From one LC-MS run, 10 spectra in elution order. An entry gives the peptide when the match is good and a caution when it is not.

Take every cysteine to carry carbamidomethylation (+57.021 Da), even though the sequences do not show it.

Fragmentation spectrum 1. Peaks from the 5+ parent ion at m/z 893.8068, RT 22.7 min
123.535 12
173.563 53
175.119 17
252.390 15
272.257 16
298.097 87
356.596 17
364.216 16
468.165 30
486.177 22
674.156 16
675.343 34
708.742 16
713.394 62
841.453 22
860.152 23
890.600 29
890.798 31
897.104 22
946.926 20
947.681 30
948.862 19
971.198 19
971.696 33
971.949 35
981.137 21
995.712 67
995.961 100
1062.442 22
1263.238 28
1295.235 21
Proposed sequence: CHSTPPPHDADSSHHNGTAEQDRKPPEEPHHHQPSKPER as its M+1 isotope
Conf.: 55%
Ion assignments: 175.119 y1, 298.097 b2, 468.165 b4-H2O, 486.177 b4, 675.343 y11^2+, 713.394 y6, 841.453 y7

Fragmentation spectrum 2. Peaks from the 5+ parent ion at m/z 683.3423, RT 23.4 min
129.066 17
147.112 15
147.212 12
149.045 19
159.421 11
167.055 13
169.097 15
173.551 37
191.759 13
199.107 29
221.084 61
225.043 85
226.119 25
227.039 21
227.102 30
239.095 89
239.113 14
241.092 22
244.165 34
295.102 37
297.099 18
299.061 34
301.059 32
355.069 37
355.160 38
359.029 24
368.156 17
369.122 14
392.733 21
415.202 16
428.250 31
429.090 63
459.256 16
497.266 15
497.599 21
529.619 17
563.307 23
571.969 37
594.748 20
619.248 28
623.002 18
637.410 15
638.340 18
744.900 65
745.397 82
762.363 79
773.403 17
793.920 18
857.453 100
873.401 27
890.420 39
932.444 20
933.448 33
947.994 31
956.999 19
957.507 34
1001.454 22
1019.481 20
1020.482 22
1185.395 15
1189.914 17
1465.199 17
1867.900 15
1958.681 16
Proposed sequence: APPRPHKAPAQHAEPQPTPEQQQQSSESQPK as its M+1 isotope
Conf.: 90%
Explained intensity: 35%
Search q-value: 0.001
Ion assignments: 147.112 y1, 169.097 b2, 244.165 y2, 355.160 int EPQ, 392.733 b7^2+, 428.250 b8^2+, 459.256 y4, 571.969 b16^3+, 744.900 b14^2+, 745.397 b14^2+ isotope, 762.363 y7, 857.453 b16^2+, 873.401 y8-NH3, 890.420 y8, 947.994 b18-NH3^2+, 1001.454 y9-NH3

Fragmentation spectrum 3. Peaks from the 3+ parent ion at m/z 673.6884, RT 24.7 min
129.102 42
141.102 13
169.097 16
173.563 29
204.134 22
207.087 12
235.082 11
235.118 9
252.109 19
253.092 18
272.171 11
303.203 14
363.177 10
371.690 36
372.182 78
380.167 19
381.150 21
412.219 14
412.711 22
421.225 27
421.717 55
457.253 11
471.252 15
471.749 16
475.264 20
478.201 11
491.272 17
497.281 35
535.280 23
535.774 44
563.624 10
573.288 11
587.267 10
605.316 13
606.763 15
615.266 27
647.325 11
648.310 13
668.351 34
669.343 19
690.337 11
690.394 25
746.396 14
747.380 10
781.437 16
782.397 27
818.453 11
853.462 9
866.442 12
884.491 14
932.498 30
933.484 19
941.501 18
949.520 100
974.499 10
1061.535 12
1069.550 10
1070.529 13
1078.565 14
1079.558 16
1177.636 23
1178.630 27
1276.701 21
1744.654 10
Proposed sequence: HN(deam)GAPHKVVEPALGNGHVGK
Conf.: 60%
Ion assignments: 129.102 y1-H2O, 141.102 int AP-CO, 169.097 int AP, 204.134 y2, 235.082 b2-H2O, 235.118 int PH, 253.092 b2, 303.203 y3, 363.177 b7-H2O^2+, 372.182 b7^2+, 381.150 b4, 412.711 b8-H2O^2+, 421.717 b8^2+, 471.252 b9^2+, 471.749 b9^2+ isotope, 475.264 y10^2+, 478.201 b5, 497.281 y5, 535.774 b10^2+, 587.267 a6, 615.266 b6, 668.351 y7, 690.394 int PHKVVE, 781.437 y8, 932.498 y10-NH3, 941.501 b9, 949.520 y10, 1061.535 y11-NH3, 1070.529 b10, 1078.565 y11, 1177.636 y12, 1178.630 y12 isotope, 1276.701 y13

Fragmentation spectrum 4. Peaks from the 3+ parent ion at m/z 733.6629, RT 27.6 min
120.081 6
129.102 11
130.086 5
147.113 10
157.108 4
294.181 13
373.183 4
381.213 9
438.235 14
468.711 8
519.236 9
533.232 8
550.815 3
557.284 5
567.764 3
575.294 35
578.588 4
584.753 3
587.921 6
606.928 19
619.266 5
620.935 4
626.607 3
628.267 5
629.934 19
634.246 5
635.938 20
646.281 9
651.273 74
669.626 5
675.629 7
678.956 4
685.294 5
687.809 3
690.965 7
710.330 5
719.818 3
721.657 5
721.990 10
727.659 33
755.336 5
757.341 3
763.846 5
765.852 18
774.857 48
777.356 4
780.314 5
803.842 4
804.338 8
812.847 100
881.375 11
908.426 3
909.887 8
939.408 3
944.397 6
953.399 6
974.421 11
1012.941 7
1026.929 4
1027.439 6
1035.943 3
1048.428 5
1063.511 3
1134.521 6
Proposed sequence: no confident match

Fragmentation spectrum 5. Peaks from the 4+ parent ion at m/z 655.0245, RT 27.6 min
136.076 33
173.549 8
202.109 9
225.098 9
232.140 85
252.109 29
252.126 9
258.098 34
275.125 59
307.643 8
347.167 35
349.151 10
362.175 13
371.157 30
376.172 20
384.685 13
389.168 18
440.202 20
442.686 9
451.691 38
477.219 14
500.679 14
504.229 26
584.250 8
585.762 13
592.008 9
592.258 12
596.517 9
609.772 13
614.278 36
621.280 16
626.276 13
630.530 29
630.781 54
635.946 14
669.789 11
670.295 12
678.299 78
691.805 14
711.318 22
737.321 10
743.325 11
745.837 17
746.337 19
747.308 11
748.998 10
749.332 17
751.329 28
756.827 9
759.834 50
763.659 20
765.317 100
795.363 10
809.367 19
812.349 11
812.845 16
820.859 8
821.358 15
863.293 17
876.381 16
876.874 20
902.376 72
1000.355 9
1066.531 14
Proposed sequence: HHNPQHQQYANYVHSFS(ph)DDGR
Conf.: 70%
Runners-up: HHNPQHQQYANYVHS(ph)FSDDGR (prob. 25%)
These differ only in where the modification sits.
Ion assignments (top candidate): 136.076 Imm-Y, 225.098 int HS, 232.140 y2, 252.109 int HN, 275.125 b2, 307.643 b5^2+, 347.167 y3, 349.151 int YAN, 371.157 b3-H2O, 376.172 b6^2+, 389.168 b3, 440.202 b7^2+, 451.691 y8-H3PO4^2+, 477.219 int HNPQ, 500.679 y8^2+, 504.229 b8^2+, 585.762 b9^2+, 614.278 b5, 621.280 b10^2+, 630.530 precursor-H3PO4^4+, 630.781 precursor-H3PO4^4+ isotope, 669.789 b11-NH3^2+, 670.295 b11-NH3^2+ isotope, 678.299 b11^2+, 751.329 b6, 756.827 y13-H3PO4^2+, 759.834 b12^2+, 765.317 y7-H3PO4, 809.367 b13^2+, 820.859 y14-H3PO4^2+, 821.358 y14-H3PO4^2+ isotope, 863.293 y7, 902.376 y8-H3PO4, 1000.355 y8

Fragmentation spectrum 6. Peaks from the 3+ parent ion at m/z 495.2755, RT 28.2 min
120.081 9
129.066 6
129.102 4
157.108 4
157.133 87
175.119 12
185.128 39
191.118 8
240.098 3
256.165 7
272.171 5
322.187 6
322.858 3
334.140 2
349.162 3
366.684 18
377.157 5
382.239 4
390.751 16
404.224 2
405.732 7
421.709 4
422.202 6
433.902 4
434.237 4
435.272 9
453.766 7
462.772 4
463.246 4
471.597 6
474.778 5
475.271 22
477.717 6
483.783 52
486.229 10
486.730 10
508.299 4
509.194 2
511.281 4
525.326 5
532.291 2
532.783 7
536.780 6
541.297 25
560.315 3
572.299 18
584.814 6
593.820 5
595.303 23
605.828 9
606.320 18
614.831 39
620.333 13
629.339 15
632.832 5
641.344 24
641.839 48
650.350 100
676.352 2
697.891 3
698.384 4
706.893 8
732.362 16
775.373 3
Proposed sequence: ALAFN(deam)GEVRPRPR
Conf.: 99%
Explained intensity: 70%
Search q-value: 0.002
Ion assignments: 120.081 Imm-F, 157.108 y1-H2O, 157.133 a2, 175.119 y1, 185.128 b2, 256.165 b3, 272.171 y2, 334.140 int AFN(deam), 382.239 y6-NH3^2+, 390.751 y6^2+, 433.902 y11^3+, 434.237 y11^3+ isotope, 471.597 y12^3+, 474.778 y8-H2O^2+, 475.271 y8-NH3^2+, 483.783 y8^2+, 508.299 y4-NH3, 525.326 y4, 532.291 y9-H2O^2+, 532.783 y9-NH3^2+, 541.297 y9^2+, 605.828 y10-H2O^2+, 606.320 y10-NH3^2+, 614.831 y10^2+, 641.344 y11-H2O^2+, 641.839 y11-NH3^2+, 650.350 y11^2+, 697.891 y12-H2O^2+, 698.384 y12-NH3^2+, 706.893 y12^2+

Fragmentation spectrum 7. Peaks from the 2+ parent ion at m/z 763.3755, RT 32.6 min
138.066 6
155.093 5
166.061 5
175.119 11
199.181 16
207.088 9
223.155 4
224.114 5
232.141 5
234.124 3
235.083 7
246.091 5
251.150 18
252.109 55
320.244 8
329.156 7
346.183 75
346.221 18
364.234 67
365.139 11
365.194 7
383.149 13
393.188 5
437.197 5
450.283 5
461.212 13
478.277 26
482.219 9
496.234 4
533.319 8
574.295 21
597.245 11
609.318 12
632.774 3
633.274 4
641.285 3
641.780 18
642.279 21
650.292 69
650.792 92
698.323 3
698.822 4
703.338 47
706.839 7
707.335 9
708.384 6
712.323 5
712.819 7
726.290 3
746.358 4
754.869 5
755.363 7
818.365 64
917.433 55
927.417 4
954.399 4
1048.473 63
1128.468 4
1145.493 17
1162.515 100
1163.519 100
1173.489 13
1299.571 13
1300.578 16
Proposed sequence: no reliable match

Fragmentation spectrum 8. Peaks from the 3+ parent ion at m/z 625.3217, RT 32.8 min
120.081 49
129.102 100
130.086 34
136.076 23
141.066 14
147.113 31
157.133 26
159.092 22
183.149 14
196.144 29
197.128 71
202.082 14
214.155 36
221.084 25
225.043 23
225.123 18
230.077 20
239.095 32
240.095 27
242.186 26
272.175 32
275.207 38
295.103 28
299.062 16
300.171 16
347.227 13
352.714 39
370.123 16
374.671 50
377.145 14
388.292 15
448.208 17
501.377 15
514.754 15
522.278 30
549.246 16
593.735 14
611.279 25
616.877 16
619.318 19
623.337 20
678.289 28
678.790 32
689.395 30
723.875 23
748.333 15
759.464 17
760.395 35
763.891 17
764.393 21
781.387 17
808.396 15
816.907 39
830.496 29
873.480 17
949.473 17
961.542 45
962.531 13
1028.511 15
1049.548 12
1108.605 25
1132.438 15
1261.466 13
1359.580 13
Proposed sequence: unidentified

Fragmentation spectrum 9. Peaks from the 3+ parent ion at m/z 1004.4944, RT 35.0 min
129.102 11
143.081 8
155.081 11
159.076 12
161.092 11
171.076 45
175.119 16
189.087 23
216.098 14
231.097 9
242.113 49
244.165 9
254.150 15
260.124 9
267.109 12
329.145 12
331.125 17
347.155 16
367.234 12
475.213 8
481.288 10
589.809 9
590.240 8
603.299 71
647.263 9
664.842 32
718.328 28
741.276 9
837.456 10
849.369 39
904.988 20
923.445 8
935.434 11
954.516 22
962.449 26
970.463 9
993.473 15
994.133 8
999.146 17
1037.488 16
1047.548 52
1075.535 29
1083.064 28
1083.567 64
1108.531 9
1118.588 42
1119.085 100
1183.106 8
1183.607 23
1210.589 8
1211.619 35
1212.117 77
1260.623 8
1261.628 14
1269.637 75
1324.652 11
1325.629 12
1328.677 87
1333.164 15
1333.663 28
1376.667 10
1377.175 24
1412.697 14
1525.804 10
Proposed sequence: no confident match

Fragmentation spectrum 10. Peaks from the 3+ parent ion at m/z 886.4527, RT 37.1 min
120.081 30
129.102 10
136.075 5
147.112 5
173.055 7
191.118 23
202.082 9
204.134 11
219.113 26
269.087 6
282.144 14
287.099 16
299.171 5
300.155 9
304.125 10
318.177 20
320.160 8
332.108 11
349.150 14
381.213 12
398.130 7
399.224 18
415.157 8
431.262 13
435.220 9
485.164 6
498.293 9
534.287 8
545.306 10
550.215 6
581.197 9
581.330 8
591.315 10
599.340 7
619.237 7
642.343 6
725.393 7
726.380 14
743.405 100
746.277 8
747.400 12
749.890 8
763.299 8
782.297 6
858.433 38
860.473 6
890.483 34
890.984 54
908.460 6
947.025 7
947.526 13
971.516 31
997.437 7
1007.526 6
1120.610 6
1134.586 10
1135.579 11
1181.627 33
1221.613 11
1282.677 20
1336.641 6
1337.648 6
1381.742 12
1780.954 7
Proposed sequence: DGNQSNFIPTTVVTPSHINVVNSSK as its M+2 isotope
Conf.: 99%
Explained intensity: 45%
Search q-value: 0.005
Ion assignments: 120.081 Imm-F, 129.102 y1-H2O, 147.112 y1, 173.055 b2, 269.087 b3-H2O, 282.144 int PTT-H2O, 287.099 b3, 300.155 int PTT, 349.150 int SNF, 398.130 b4-NH3, 399.224 int PTTV, 415.157 b4, 435.220 y4, 485.164 b5-NH3, 498.293 int PTTVV, 534.287 y5, 591.315 y11^2+, 599.340 int PTTVVT, 746.277 b7-NH3, 747.400 y7, 763.299 b7, 890.483 y17^2+, 890.984 y17^2+ isotope, 947.025 y18^2+, 947.526 y18^2+ isotope, 1181.627 y11, 1282.677 y12, 1381.742 y13

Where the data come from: The enzyme used for digestion was trypsin. Acquired on Orbitrap Fusion.